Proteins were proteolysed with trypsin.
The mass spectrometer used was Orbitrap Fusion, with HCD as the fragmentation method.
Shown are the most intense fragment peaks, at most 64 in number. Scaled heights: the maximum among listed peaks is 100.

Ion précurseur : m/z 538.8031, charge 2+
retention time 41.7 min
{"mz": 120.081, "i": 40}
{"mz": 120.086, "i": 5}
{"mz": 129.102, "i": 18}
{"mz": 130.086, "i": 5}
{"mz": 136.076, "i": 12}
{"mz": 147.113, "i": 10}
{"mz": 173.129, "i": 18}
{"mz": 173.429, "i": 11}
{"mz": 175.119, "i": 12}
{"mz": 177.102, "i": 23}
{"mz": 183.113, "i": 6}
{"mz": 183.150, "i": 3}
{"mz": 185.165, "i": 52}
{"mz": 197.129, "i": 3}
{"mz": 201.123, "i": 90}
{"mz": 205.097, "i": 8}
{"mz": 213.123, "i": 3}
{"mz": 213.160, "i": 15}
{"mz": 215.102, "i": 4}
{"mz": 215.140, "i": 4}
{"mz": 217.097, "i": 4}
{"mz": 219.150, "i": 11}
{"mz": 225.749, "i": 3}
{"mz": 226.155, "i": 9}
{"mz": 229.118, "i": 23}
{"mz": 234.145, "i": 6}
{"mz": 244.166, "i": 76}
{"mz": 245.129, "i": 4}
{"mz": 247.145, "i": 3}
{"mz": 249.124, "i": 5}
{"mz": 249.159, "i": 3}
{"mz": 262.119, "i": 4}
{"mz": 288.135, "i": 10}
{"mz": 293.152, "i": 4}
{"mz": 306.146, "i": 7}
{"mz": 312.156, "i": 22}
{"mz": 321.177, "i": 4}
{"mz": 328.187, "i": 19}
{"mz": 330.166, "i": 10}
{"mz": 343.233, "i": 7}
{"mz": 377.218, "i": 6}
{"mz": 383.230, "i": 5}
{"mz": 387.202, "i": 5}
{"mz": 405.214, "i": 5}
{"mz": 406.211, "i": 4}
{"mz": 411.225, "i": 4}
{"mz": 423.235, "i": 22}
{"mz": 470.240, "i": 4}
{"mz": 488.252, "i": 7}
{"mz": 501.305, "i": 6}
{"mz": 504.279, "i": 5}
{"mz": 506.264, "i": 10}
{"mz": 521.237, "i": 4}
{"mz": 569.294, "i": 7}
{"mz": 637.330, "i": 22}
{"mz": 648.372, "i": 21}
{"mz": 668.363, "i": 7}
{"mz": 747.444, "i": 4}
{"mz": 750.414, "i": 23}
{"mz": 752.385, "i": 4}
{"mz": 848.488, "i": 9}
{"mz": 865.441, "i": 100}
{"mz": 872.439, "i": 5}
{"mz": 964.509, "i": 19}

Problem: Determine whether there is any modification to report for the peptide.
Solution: No modification to report.

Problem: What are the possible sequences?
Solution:
1. DLTVFSAVPK, probability 99%

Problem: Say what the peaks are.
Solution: 147.113 (y1+) | 244.166 (y2+) | 343.233 (y3+) | 501.305 (y5+) | 648.372 (y6+) | 747.444 (y7+) | 848.488 (y8+) | 229.118 (b2+) | 330.166 (b3+) | 129.102 (y1-H2O+) | 130.086 (y1-NH3+) | 226.155 (y2-H2O+) | 312.156 (b3-H2O+) | 411.225 (b4-H2O+) | 201.123 (a2+) | 288.135 (internal-FSA-H2O) | 306.146 (internal-FSA) | 405.214 (internal-VFSA) | 120.081 (imm. F)

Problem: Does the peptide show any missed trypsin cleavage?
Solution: No site was missed.

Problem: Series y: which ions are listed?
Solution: y1, y2, y3, y5, y6, y7 and y8.

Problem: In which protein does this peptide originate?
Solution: Elongation factor 1-delta (O81918, Beta vulgaris), residues 36 to 45.